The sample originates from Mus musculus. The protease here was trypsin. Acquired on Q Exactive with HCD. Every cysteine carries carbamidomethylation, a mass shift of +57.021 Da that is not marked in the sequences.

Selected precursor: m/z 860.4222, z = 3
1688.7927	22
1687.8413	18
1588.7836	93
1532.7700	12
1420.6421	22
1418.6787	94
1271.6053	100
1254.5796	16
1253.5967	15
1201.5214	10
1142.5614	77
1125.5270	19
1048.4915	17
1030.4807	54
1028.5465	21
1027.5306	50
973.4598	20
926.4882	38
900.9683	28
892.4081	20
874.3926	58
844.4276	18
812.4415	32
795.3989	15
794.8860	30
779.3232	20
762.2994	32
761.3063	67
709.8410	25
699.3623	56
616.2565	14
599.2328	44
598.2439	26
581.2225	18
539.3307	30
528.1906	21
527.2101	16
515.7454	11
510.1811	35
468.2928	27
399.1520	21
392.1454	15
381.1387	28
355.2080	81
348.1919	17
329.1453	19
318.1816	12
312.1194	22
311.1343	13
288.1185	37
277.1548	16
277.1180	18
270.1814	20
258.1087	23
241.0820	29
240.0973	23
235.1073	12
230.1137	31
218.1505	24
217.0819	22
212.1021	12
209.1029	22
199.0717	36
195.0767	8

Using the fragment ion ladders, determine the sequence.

The precursor has m/z 860.4222 and charge 3+, which gives a neutral mass of 2578.245 Da.

y series, read from the C-terminus, starting from water plus a proton (19.018):
y2 218.1505: +199.1327 = a mass that would fit A + K
y3 355.2080: +137.0575 = H
y4 468.2928: +113.0848 = L/I
y5 539.3307: +71.0379 = A
y6 699.3623: +160.0316 = C(+57.02)
y7 812.4415: +113.0792 = L/I
y8 926.4882: +114.0467 = N
y9 1027.5306: +101.0424 = T
y10 1142.5614: +115.0308 = D
y11 1271.6053: +129.0439 = E
y12 1418.6787: +147.0734 = F
y14 1588.7836: +170.1049 = a mass that would fit A + V, or G + L/I
y15 1687.8413: +99.0577 = V
Step from the last y ion to MH+: 891.41 = an unread stretch

b series, read from the N-terminus, starting from a proton (1.007):
b2 258.1087: +257.1014 = a mass that would fit A + W, or C(+57.02) + P, or E + Q
b3 329.1453: +71.0366 = A
b(n) 616.2565: +287.1112 = a mass that would fit T + W
b(n) 779.3232: +163.0667 = Y
b(n) 892.4081: +113.0849 = L/I
b(n) 1048.4915: +156.0834 = a mass that would fit R, or G + V

Given the precursor mass, the b ion at 1048.4915 and the y ion at 1588.7836 break bonds that are 57.02 apart: G
Given the precursor mass, the b ion at 1048.4915 and the y ion at 1418.6787 break bonds that are 113.09 apart: L/I

Reading, N- to C-terminus: {257.1014}A{287.1112}YLVGLFEDTNLCALH{199.1327} (unresolved stretches are given as masses). L is written for L/I.

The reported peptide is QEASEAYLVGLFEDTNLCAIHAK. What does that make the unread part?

QE weighs 257.101, for the gap of 257.1014.
SEA weighs 287.112, for the gap of 287.1112.
AK weighs 199.132, for the gap of 199.1327.
Calculated mass 2578.237 Da; observed 2578.245 Da.

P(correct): 99%
Interpreted peaks: 199.0717 internal-SE-H2O, 209.1029 internal-HA, 217.0819 internal-SE, 218.1505 y2, 230.1137 a2, 235.1073 internal-AY, 240.0973 b2-H2O, 241.0820 b2-NH3, 258.1087 b2, 270.1814 internal-LVG, 277.1180 internal-FE, 277.1548 internal-YL, 288.1185 internal-EAS, 311.1343 b3-H2O, 312.1194 b3-NH3, 318.1816 internal-GLF, 329.1453 b3, 348.1919 internal-AYL, 355.2080 y3, 392.1454 internal-FED, 399.1520 b4-NH3, 468.2928 y4, 527.2101 b5-H2O, 528.1906 b5-NH3, 539.3307 y5, 598.2439 b6-H2O, 599.2328 b6-NH3, 616.2565 b6, 699.3623 y6, 709.8410 y12(2+), 761.3063 b7-H2O, 762.2994 b7-NH3, 779.3232 b7, 794.8860 y14(2+), 812.4415 y7, 844.4276 y15(2+), 874.3926 b8-H2O, 892.4081 b8, 900.9683 y16(2+), 926.4882 y8, 973.4598 b9-H2O, 1027.5306 y9, 1030.4807 b10-H2O, 1048.4915 b10, 1125.5270 y10-NH3, 1142.5614 y10, 1253.5967 y11-H2O, 1254.5796 y11-NH3, 1271.6053 y11, 1418.6787 y12, 1588.7836 y14, 1687.8413 y15